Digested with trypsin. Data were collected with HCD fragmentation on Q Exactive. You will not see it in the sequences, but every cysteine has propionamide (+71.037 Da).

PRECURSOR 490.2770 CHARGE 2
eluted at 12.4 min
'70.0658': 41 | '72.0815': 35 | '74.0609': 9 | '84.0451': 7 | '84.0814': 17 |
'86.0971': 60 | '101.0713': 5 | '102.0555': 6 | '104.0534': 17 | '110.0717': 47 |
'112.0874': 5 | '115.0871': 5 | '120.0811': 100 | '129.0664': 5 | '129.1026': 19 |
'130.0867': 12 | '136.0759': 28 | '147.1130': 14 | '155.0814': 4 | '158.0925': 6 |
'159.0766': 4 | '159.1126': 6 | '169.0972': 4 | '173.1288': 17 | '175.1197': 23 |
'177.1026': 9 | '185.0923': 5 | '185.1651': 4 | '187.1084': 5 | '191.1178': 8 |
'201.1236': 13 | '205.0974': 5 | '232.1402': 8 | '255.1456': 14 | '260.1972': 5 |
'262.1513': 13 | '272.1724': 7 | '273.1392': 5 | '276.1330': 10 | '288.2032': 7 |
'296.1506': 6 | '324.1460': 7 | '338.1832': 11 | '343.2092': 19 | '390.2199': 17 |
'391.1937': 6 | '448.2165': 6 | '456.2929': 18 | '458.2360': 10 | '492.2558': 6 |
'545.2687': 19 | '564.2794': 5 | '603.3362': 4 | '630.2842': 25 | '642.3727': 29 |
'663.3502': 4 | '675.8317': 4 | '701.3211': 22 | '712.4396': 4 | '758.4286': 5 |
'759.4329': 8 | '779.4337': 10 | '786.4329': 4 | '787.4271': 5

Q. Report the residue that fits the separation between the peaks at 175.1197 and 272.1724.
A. The distance between the peaks is 97.0527, which fits the residue mass of proline (P), 97.0528.

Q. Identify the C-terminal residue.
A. Arginine (R)

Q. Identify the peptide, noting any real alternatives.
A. TVHWIAPR
Confidence: almost certain
Close rivals: -

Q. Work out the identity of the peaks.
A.
imm P: 70.0658
imm V: 72.0815
a1: 74.0609
imm L/I: 86.0971
imm H: 110.0717
imm R-NH3: 112.0874
y1-NH3: 158.0925
AP internal: 169.0972
a2: 173.1288
y1: 175.1197
b2: 201.1236
y2-NH3: 255.1456
y2: 272.1724
HW-CO internal: 296.1506
HW internal: 324.1460
b3: 338.1832
y3: 343.2092
y6²⁺: 390.2199
y4: 456.2929
y5: 642.3727
y6: 779.4337
b7-H2O: 787.4271

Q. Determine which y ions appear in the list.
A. y1, y2, y3, y4, y5 and y6.

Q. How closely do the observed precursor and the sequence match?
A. Computed m/z 490.2772, giving -0.5 ppm error.

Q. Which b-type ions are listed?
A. b2 and b3.